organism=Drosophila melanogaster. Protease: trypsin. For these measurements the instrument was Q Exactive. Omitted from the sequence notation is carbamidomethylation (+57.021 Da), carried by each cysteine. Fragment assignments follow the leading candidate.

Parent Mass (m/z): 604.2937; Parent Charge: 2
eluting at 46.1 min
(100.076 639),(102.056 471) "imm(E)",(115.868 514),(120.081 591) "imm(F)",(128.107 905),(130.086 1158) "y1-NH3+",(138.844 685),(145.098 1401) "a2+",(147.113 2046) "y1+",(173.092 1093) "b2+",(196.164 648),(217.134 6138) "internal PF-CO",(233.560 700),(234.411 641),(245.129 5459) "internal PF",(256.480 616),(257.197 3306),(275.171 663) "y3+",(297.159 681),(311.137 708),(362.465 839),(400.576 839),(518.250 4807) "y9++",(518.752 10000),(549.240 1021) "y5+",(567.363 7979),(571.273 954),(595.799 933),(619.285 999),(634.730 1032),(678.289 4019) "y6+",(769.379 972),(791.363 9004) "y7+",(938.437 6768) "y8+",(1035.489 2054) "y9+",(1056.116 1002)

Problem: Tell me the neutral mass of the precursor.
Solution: The expression (m/z − 1.00728) × 2 evaluates to 1206.573 Da.

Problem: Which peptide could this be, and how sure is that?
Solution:
1. ATPFIECNGAK: 99%

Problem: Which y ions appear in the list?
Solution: y1, y3, y5, y6, y7, y8 and y9.